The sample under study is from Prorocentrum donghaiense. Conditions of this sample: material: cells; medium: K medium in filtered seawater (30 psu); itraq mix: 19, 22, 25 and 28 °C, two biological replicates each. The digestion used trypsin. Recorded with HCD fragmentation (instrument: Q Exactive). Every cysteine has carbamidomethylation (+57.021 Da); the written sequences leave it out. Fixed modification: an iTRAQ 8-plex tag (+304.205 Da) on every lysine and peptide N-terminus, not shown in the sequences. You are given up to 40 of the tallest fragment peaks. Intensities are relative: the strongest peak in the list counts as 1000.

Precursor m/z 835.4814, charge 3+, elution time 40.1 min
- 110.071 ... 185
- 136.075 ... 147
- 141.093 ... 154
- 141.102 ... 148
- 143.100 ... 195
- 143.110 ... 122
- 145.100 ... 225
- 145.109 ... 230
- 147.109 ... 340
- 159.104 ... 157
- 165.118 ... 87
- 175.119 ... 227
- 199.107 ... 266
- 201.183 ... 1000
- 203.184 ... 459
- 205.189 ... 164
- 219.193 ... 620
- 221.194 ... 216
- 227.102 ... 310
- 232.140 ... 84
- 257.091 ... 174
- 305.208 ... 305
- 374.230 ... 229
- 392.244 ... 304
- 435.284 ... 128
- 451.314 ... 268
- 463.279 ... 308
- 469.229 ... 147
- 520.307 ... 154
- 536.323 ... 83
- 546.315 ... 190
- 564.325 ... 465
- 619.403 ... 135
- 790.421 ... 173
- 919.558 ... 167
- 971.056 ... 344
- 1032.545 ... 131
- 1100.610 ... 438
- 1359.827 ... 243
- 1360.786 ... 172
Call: SATPELELGGLNVGSRPAK
Certainty: high, 99%
Runners-up: none
Theoretical neutral mass: 2503.4220 Da
Precursor error: +0.2 ppm
Matched intensity: 29%
Neutral mass: 2503.422 Da
Marked peaks: 564.325 (b3), 971.056 (y16²⁺), 463.279 (b2), 392.244 (b1), 451.314 (y1), 546.315 (b3-H2O), 790.421 (b5), 919.558 (y6), 469.229 (internal PELE), 619.403 (y3), 1032.545 (b7), 435.284 (a2), 536.323 (a3)